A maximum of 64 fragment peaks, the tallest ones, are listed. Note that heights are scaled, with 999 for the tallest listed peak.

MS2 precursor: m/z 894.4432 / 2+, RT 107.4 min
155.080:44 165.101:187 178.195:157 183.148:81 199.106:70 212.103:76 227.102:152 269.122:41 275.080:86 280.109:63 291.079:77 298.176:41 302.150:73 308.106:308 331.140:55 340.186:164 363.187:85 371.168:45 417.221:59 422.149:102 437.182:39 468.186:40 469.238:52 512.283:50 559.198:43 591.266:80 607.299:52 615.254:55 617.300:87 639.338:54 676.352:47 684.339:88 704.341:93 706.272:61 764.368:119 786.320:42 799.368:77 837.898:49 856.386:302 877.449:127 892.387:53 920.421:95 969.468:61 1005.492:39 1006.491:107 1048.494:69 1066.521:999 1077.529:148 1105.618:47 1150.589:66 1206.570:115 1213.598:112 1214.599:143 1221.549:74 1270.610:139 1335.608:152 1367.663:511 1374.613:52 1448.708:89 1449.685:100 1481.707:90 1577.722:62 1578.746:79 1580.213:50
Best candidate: IPELEEAELFAEGQGR
Estimated probability: 99%
Calculated mass: 1786.8737 Da
Precursor mass error: -1.1 ppm
Share of listed intensity explained: 19%
Backbone bonds with an ion: 11 of 15
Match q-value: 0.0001
Protein match: Piezo-type mechanosensitive ion channel component 1 (PIEZO1, Q92508)
Residues: 1656-1671
Order not shown by the fragments: A11-E12, G13-R16
Interpreted peaks:
y4+ 417.221
y6+ 617.300
y7+ 764.368
y8+ 877.449
y9+ 1006.491
y10+ 1077.529
y11+ 1206.570
y12+ 1335.608
y13+ 1448.708
y14+ 1577.722
y15++ 837.898
b3+ 340.186
a2+ 183.148
Probable second peptide in the scan: FC[Carbamidomethyl]NPGFPIGC[Carbamidomethyl]YITDK [z=2] - b2+ 308.106, y3+ 363.187, b3+ 422.149, y6+ 799.368, y7+ 856.386, y8+ 969.468, y9+ 1066.521, y11+ 1270.610, y12+ 1367.663, y13+ 1481.707

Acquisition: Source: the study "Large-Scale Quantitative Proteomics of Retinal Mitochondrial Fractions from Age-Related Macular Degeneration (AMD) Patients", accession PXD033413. Taxonomy: Homo sapiens. Sample details: material: retinal pigment epithelium, organelle-enriched fraction; clinical group: no AMD (Minnesota Grading System stage 1). The protease here was trypsin. Analysis was carried out on Orbitrap Fusion Lumos.